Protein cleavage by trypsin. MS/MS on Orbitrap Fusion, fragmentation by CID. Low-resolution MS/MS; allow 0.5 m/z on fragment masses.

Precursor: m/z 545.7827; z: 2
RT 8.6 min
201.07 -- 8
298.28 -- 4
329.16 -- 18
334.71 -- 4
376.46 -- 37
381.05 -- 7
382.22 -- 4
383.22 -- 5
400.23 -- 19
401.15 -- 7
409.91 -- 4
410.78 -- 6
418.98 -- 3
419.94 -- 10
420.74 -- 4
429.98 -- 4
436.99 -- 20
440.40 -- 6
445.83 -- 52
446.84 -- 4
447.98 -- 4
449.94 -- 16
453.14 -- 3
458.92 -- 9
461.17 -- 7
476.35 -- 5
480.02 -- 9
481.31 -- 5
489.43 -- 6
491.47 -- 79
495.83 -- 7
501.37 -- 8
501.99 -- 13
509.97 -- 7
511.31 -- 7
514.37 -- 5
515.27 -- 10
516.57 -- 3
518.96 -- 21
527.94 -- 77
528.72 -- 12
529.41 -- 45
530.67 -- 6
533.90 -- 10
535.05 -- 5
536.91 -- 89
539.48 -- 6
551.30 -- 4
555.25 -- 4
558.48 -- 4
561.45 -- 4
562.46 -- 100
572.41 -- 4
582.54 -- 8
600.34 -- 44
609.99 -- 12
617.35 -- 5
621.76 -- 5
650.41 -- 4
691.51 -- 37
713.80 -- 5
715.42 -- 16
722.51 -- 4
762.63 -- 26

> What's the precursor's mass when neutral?
Neutral mass = 2 × (m/z − 1.00728) = 1089.551 Da.

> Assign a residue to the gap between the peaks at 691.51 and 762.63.
Taking the difference yields 71.12, in agreement with alanine (A), residue mass 71.04.

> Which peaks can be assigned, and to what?
201.07 → b2
329.16 → b3
376.46 → y1
383.22 → b4-NH3
400.23 → b4
401.15 → b4 isotope
436.99 → y6-H2O++
445.83 → y6++
491.47 → y2
501.37 → a5 or y7-H2O++
511.31 → b5-H2O
529.41 → b5
536.91 → prec-H2O++
562.46 → y3
600.34 → b6
691.51 → y4
715.42 → b7
762.63 → y5

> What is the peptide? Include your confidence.
AEQAEADK(tmt)
Reliability: 99%